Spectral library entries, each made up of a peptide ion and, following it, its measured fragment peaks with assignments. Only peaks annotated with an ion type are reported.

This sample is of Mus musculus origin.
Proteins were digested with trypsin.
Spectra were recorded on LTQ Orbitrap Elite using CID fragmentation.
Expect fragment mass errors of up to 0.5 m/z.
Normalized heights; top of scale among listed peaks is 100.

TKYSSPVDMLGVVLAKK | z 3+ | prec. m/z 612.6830
230.1 7 = b2
393.3 6 = b3
459.3 3 = y4
480.2 5 = b4
558.5 8 = y5
559.5 4 = y5 M+1
567.4 4 = b5
579.2 20 = y16+++
586.8 3 = y11++
590.5 5 = b11++
635.5 11 = y12++
714.4 17 = y7
715.5 6 = y7 M+1
722.7 39 = y14++
804.1 100 = y15++
827.7 3 = y8
868.3 9 = y16++
Est. probability: 99%

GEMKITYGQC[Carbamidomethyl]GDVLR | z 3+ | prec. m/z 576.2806
360.2 28 = y6++
453.0 23 = y8++
502.4 16 = y4
504.8 31 = b9++
534.3 54 = y9++
557.4 36 = y14+++
559.4 100 = y5 or b5
584.8 22 = y10++ or b10++
660.4 36 = b6
705.4 26 = y12++
719.4 74 = y6
770.9 53 = y13++
823.5 36 = b7
1008.6 15 = b9
Est. probability: 99%